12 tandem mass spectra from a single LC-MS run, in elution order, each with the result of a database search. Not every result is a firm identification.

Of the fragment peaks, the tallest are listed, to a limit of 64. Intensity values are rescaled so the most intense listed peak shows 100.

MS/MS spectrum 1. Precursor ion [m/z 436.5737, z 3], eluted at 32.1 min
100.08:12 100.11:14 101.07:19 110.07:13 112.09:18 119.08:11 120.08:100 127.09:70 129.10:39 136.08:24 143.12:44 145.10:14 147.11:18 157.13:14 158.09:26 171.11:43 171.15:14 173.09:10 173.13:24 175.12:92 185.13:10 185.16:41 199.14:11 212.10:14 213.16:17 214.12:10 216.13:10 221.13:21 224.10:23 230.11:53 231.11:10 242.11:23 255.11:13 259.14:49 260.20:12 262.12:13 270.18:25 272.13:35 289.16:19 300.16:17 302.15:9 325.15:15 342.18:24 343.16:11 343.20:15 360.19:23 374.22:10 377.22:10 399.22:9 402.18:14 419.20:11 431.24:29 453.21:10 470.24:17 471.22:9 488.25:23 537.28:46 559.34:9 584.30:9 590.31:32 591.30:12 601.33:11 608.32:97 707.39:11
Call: SK(+43.01)TQLVATFNR
How sure: 65%
Also possible: (+43.01)-SKTQLVATFNR - 25%
Matched peaks for the leading candidate: 101.07 [immonium Q], 112.09 [immonium R-17], 120.08 [immonium F], 143.12 [VA-28 internal], 145.10 [AT-28 internal], 158.09 [y1-17], 171.11 [VA internal], 173.09 [AT internal], 175.12 [y1], 185.16 [LV-28 internal], 212.10 [TQ-18 internal], 213.16 [LV internal], 230.11 [TQ internal], 242.11 [b2-17], 259.14 [b2], 262.12 [FN internal], 272.13 [y2-17], 289.16 [y2], 342.18 [b3-18], 343.16 [b3-17], 343.20 [TQL internal], 360.19 [b3], 377.22 [b7-18(2+)], 419.20 [y3-17], 470.24 [b4-18], 471.22 [b4-17], 488.25 [b4], 537.28 [y4], 584.30 [b5-17], 590.31 [y5-18], 601.33 [b5], 608.32 [y5], 707.39 [y6]

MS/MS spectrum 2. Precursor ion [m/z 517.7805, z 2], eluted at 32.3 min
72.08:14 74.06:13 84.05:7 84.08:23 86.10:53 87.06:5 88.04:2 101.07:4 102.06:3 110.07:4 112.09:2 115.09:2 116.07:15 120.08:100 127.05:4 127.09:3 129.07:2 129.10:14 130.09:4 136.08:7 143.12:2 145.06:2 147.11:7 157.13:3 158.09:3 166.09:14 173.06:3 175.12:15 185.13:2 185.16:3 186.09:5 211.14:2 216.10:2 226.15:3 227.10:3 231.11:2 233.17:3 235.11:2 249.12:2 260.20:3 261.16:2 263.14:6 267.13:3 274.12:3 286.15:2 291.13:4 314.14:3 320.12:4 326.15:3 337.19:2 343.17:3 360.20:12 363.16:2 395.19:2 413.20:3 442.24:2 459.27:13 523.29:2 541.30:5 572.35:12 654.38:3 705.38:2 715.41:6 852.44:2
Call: KPESVLNTF
How sure: 90%
Molecular formula: C47H75N11O15
Matched peaks: 72.08 [immonium V], 74.06 [immonium T], 84.05 [immonium E-18], 84.08 [immonium K-17], 86.10 [immonium L/I], 87.06 [immonium N], 102.06 [immonium E], 120.08 [immonium F], 166.09 [y1], 216.10 [NT internal], 226.15 [b2], 227.10 [PE internal], 249.12 [y2-18], 267.13 [y2], 314.14 [PES internal], 337.19 [b3-18], 363.16 [y3-18], 413.20 [PESV internal], 523.29 [b5-18], 541.30 [b5], 654.38 [b6], 852.44 [b8-17]

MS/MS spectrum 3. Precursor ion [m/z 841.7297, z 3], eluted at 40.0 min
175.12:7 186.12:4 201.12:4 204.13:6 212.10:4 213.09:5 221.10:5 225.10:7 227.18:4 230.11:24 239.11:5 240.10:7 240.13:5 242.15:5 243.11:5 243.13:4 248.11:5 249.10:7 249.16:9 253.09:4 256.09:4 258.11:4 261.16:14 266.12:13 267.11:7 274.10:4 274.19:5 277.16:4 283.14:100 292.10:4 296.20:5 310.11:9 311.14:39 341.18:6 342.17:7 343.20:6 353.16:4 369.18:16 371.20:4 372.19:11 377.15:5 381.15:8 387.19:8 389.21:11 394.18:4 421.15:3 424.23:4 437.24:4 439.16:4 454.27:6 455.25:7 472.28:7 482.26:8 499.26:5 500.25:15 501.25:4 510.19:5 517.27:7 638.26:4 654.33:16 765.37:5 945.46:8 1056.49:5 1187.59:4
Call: FYLAGNHEQEFLQ(+0.98)YQHQQGGK
How sure: 35%
Also possible: FYLAGN(+0.98)HEQEFLQYQHQQGGK - 25%; FYLAGNHEQ(+0.98)EFLQYQHQQGGK - 15%; FYLAGNHEQEFLQYQHQQGGK at M+1 - 10%
Matched peaks for the leading candidate: 186.12 [y2-18], 204.13 [y2], 230.11 [EQ-28 internal], 239.11 [HE-28 internal], 240.10 [EQ-18 internal], 242.15 [LAG internal], 243.11 [AGN internal], 243.13 [LQ(+0.98) internal], 249.10 [HE-18 internal], 249.16 [YL-28 internal], 258.11 [EQ internal], 261.16 [y3], 266.12 [QH internal], 267.11 [HE internal], 277.16 [YL internal], 283.14 [a2], 311.14 [b2], 372.19 [y4-17], 381.15 [NHE internal], 389.21 [y4], 394.18 [QHQ internal], 424.23 [b3], 500.25 [y5-17], 517.27 [y5], 654.33 [y6], 765.37 [y7-17], 945.46 [y8]

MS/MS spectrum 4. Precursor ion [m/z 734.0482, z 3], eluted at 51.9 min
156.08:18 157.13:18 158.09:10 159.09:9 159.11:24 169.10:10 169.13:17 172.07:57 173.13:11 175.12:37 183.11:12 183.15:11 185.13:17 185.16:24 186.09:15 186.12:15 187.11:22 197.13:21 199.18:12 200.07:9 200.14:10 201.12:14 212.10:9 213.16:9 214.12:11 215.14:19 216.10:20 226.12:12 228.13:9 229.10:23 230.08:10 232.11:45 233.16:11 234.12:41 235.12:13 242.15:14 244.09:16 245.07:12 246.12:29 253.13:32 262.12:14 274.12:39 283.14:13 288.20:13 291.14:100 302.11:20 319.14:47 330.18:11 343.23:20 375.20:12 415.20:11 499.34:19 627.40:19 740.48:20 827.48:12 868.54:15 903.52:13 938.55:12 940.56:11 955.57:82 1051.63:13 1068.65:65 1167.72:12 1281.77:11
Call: (+57.02)-NFLAGDEDNVISQIQRPVK
How sure: 70%
Matched peaks: 172.07 [b1], 242.15 [LAG internal], 244.09 [AGD internal], 291.14 [a2], 302.11 [b2-17], 319.14 [b2], 343.23 [y3], 415.20 [b3-17], 499.34 [y4], 627.40 [y5], 740.48 [y6], 868.54 [y7], 938.55 [y8-17], 955.57 [y8], 1051.63 [y9-17], 1068.65 [y9], 1167.72 [y10], 1281.77 [y11]

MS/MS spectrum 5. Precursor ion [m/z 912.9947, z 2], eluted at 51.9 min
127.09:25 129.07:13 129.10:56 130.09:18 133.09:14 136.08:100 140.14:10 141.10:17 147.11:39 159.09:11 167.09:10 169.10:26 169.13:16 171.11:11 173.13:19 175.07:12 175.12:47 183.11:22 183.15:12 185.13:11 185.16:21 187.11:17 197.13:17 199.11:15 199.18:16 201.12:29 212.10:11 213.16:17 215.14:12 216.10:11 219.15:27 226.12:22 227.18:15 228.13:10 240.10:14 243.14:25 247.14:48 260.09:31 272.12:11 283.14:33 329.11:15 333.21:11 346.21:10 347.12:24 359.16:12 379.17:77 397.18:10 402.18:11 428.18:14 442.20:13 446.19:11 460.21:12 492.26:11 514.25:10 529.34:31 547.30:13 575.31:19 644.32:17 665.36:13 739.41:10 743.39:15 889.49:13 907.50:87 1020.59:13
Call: LSSGDVFVIPAGH(+15.99)PVSVK
How sure: 40%
Matched peaks: 129.10 [y1-18], 130.09 [y1-17], 147.11 [y1], 173.13 [a2], 183.11 [b2-18], 201.12 [b2], 226.12 [PAG internal], 260.09 [SGD internal], 272.12 [GDV internal], 333.21 [y3], 346.21 [VFV internal], 347.12 [SSGD internal], 379.17 [PAGH(+15.99) internal], 442.20 [b5-18], 460.21 [b5], 529.34 [y5], 665.36 [y6-17], 739.41 [y7], 889.49 [y9-18], 907.50 [y9], 1020.59 [y10]

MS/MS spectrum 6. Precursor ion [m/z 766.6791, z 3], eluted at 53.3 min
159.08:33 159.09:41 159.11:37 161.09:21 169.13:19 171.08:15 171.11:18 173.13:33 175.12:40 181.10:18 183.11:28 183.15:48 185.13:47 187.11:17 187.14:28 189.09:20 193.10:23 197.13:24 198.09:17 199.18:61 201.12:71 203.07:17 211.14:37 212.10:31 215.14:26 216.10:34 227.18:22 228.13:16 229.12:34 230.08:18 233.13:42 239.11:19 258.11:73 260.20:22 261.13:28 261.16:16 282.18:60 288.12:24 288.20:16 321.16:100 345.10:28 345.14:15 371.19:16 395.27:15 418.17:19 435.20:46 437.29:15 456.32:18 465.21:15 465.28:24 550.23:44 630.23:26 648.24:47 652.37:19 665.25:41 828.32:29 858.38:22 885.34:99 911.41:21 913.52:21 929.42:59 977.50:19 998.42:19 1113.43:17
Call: TSDAKDPMAVPADLGYDENC(+57.02)K at M+1
How sure: 90%
Molecular formula: C95H149N25O37S2
Matched peaks: 161.09 [a2], 171.08 [b2-18], 189.09 [b2], 550.23 [y4], 665.25 [y5], 828.32 [y6], 885.34 [y7], 998.42 [y8]

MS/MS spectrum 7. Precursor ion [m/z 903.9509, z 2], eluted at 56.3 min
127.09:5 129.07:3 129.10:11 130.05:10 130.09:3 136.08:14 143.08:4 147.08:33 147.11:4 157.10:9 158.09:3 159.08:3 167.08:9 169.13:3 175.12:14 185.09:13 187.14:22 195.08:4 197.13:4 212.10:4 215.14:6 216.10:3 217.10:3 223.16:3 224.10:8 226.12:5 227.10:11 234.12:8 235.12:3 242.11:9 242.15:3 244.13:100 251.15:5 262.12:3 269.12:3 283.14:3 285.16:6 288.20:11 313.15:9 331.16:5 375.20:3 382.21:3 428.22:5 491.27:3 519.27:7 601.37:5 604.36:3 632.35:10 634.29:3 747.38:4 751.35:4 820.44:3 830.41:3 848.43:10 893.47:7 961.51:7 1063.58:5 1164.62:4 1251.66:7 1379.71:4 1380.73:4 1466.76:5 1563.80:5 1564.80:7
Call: TIDPNGLHLPSFSPSPQ
How sure: 85%
Molecular formula: C81H123N21O26
Matched peaks: 129.07 [y1-18], 130.05 [y1-17], 147.08 [y1], 157.10 [PS-28 internal], 167.08 [PS-18 internal], 185.09 [PS internal], 187.14 [a2], 197.13 [b2-18], 212.10 [PN internal], 215.14 [b2], 223.16 [LH-28 internal], 226.12 [y2-18], 227.10 [y2-17], 244.13 [y2], 251.15 [LH internal], 269.12 [PNG internal], 285.16 [NGL internal], 313.15 [y3-18], 331.16 [y3], 382.21 [PNGL internal], 428.22 [y4], 519.27 [PNGLH internal], 632.35 [PNGLHL internal], 820.44 [a8], 830.41 [b8-18], 848.43 [b8], 961.51 [b9], 1379.71 [b13], 1563.80 [b15], 1564.80 [b15+i]

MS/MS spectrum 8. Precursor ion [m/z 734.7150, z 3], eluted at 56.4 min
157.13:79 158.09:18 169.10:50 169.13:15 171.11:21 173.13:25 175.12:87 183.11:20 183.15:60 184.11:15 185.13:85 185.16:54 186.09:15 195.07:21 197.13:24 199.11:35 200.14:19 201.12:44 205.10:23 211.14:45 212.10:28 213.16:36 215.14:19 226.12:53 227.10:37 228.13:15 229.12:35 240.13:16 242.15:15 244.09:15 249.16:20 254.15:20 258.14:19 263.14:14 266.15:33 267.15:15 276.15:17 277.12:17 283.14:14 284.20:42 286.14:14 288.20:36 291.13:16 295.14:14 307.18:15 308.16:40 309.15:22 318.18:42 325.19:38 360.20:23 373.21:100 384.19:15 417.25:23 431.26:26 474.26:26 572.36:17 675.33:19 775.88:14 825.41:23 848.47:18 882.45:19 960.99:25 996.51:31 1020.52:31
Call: LPAGTIVYLVNRDDEDE(+14.02)LR
How sure: 20%
Also possible: LPAGTIVYLVNRDDE(+14.02)DELR - 10%
Matched peaks for the leading candidate: 158.09 [y1-17], 175.12 [y1], 183.15 [a2], 211.14 [b2], 226.12 [PAG internal], 288.20 [y2], 431.26 [y3], 675.33 [y5], 775.88 [y12(2+)], 825.41 [y13(2+)], 960.99 [y16(2+)], 996.51 [y17(2+)]

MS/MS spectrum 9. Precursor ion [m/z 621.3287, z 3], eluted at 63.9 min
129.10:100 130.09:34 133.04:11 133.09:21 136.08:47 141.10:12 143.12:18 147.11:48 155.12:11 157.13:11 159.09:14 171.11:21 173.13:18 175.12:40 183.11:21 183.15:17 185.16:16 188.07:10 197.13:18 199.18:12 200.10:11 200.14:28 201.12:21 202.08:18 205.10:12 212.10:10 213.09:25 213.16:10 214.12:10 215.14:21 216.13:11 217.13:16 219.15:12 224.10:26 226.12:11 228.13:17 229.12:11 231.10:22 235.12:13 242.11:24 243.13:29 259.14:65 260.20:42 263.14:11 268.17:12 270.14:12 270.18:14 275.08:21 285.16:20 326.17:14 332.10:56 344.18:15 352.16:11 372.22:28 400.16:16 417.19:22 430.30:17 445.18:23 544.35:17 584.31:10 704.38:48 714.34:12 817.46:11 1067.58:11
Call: SK(+43.01)IETELSNIC(+57.02)NGILK
How sure: 85%
Molecular formula: C78H136N22O28S
Matched peaks: 129.10 [y1-18], 130.09 [y1-17], 133.04 [immonium C(cam)], 147.11 [y1], 242.11 [b2-17], 259.14 [b2], 260.20 [y2], 285.16 [NGI internal], 326.17 [IET-18 internal], 332.10 [C(+57.02)NG internal], 344.18 [IET internal], 372.22 [b3], 430.30 [y4], 445.18 [IC(+57.02)NG internal], 544.35 [y5], 584.31 [b5-18], 704.38 [y6], 714.34 [b6-17], 817.46 [y7]

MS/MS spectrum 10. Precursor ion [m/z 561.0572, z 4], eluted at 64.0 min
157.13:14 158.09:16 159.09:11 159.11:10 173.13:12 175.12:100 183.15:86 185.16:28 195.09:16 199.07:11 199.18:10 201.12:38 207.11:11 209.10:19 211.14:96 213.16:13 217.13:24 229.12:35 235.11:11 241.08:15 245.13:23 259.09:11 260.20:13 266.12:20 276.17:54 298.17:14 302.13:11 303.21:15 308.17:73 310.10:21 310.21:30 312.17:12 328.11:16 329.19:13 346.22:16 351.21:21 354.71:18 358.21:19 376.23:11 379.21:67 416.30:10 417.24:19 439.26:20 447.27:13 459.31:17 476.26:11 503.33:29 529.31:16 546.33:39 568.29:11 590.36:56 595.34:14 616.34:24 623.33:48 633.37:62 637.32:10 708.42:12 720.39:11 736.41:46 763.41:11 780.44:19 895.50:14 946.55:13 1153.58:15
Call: LGHAPFIPLVEESAFSSLK(+43.01)R
How sure: 90%
Molecular formula: C103H161N27O29
Matched peaks: 158.09 [y1-17], 175.12 [y1], 266.12 [GHA internal], 308.17 [b3], 310.21 [PLV internal], 312.17 [b6(2+)], 329.19 [y2-17], 346.22 [y2], 351.21 [a4], 358.21 [PFI internal], 379.21 [b4], 417.24 [b8(2+)], 439.26 [PLVE internal], 459.31 [y3], 476.26 [b5], 529.31 [y4-17], 546.33 [y4], 568.29 [PLVEE internal], 595.34 [a6], 616.34 [y5-17], 623.33 [b6], 633.37 [y5], 708.42 [a7], 736.41 [b7], 763.41 [y6-17], 780.44 [y6], 946.55 [b9]

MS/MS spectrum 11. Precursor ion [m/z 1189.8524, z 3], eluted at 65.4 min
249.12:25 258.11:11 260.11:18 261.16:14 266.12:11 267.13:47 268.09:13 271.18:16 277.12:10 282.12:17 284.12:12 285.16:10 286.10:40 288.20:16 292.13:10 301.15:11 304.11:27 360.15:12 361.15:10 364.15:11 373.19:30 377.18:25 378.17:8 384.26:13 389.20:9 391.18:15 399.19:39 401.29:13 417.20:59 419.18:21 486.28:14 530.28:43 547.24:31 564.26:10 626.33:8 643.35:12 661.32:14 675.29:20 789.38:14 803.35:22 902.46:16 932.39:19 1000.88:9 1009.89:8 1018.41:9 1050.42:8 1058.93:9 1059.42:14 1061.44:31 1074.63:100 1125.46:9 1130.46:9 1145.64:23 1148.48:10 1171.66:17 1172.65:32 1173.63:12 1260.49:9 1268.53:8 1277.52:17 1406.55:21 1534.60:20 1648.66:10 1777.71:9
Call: SGHHQQQEESEEQNEGNSVLSGFSSEFLAQTF
How sure: 90%
Molecular formula: C150H219N43O59
Matched peaks: 249.12 [y2-18], 267.13 [y2], 282.12 [b3], 286.10 [SSE-18 internal], 292.13 [SGF internal], 301.15 [NSV internal], 304.11 [SSE internal], 364.15 [SEF internal], 377.18 [y3-18], 391.18 [a4], 419.18 [b4], 547.24 [b5], 675.29 [b6], 803.35 [b7], 932.39 [b8], 1009.89 [b18-17(2+)], 1018.41 [b18(2+)], 1058.93 [b19-18(2+)], 1059.42 [b19-17(2+)], 1061.44 [b9], 1130.46 [b10-18], 1260.49 [b11-17], 1277.52 [b11], 1406.55 [b12], 1534.60 [b13], 1648.66 [b14], 1777.71 [b15]

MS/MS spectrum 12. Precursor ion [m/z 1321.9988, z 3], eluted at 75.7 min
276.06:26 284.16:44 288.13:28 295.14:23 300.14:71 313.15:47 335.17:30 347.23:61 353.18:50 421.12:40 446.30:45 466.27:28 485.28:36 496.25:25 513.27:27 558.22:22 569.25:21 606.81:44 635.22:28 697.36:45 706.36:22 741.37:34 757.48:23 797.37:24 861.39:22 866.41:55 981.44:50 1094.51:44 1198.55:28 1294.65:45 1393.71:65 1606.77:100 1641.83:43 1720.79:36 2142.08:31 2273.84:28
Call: MSVPVSSIIGHSFEGLSLWTLNPNTSLLDC(+57.02)MEVLSK at M+2
How sure: 85%
Molecular formula: C175H281N43O55S3
Matched peaks: 284.16 [SVP internal], 288.13 [WT internal], 295.14 [PNT-18 internal], 300.14 [b3-18], 313.15 [PNT internal], 347.23 [y3], 421.12 [C(+57.02)ME internal], 446.30 [y4], 496.25 [b5-18], 513.27 [PNTSL internal], 866.41 [y7], 981.44 [y8], 1094.51 [y9], 1294.65 [y11], 1606.77 [y14], 1641.83 [b16]

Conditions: Digestion: trypsin. Acquired with HCD fragmentation.